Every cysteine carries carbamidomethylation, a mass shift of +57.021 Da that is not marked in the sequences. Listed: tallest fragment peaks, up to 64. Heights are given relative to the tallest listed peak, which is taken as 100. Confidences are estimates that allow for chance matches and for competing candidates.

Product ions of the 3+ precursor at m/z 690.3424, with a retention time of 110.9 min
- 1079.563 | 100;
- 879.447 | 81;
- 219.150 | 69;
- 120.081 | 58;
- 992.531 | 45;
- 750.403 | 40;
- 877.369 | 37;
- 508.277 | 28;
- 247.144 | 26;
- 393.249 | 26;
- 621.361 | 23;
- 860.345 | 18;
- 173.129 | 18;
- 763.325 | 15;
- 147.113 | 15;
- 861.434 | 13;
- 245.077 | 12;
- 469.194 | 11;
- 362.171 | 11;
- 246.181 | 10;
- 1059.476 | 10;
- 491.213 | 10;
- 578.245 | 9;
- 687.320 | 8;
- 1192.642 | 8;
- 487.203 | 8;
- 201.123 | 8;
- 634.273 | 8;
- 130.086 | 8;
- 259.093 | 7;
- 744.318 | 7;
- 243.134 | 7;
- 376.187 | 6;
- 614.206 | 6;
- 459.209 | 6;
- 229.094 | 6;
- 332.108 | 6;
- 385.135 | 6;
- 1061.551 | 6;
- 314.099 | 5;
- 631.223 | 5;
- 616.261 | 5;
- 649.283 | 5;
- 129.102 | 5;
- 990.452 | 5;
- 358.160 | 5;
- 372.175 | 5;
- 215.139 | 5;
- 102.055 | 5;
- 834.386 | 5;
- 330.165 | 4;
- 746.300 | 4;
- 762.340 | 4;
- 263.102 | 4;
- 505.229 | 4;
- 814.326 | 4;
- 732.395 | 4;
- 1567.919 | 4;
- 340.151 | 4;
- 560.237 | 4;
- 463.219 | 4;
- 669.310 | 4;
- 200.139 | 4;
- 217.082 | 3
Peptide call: FVDESANNLSIEELDFVK 99%
Modifications: none
Formula: C92H141N21O33
Explained intensity: 91%
Bond coverage: 16 of 17
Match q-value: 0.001
Identified fragments: 147.11 y_1; 246.18 y_2; 393.25 y_3; 508.28 y_4; 621.36 y_5; 750.40 y_6; 879.45 y_7; 992.53 y_8; 1079.56 y_9; 1192.64 y_10; 247.14 b_2; 362.17 b_3; 491.21 b_4; 578.25 b_5; 649.28 b_6; 763.33 b_7; 877.37 b_8; 990.45 b_9; 129.10 y_1-H2O; 130.09 y_1-NH3; 732.40 y_6-H2O; 861.43 y_7-H2O; 1061.55 y_9-H2O; 560.24 b_5-H2O; 746.30 b_7-NH3; 860.35 b_8-NH3; 1059.48 b_10-H2O; 219.15 a_2; 463.22 a_4; 173.13 LS-CO internal; 201.12 LS internal; 215.14 IE-CO internal; 217.08 ES internal; 229.09 NN internal; 243.13 IE internal; 245.08 DE internal; 259.09 EE internal; 263.10 DF internal; 314.10 DES-H2O internal; 330.17 SIE internal; 332.11 DES internal; 340.15 ELD-H2O internal; 358.16 ELD internal; 372.18 IEE internal; 376.19 LDF internal; 459.21 SIEE internal; 487.20 EELD internal; 505.23 ELDF internal; 102.06 immonium E; 120.08 immonium F

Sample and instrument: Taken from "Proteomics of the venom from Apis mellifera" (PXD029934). Taxon: Apis mellifera. The sample: material: crude venom. Protein digestion was performed with trypsin. Which instrument? Q Exactive HF-X.